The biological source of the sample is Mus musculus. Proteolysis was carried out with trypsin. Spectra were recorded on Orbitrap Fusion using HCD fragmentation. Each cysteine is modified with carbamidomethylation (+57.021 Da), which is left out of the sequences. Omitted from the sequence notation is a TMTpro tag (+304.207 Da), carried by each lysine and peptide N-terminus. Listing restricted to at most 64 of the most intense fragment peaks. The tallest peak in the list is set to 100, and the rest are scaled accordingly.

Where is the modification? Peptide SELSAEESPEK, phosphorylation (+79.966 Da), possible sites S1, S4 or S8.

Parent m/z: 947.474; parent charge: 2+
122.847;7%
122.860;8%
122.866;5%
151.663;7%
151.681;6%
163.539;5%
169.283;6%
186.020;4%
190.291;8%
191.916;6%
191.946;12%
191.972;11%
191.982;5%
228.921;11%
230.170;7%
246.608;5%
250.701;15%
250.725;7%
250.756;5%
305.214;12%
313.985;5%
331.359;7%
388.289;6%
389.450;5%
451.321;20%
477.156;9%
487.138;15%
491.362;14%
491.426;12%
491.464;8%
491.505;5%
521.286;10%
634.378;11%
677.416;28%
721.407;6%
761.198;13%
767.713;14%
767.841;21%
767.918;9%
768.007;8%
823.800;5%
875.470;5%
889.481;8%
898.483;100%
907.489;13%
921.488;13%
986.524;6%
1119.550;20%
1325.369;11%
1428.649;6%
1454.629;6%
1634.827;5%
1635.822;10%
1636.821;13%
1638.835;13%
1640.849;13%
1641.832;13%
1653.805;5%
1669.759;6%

b4 at 721.407 and b6 at 921.488: consistent with S8, not with S4. The ion evidence from b2 at 521.286, b3 at 634.378 and b6 at 921.488 matches a modified S8 and not a modification on S1. The modification is located at S8, i.e. SELSAEES(ph)PEK.

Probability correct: 99%
Ions assigned:
| m/z | ion |
|---|---|
| 305.21 | cleaved tag |
| 451.32 | y1 |
| 521.29 | b2 |
| 634.38 | b3 |
| 677.42 | y3 |
| 721.41 | b4 |
| 898.48 | prec-H3PO4^2+ |
| 921.49 | b6 |
| 1119.55 | b8-H3PO4 |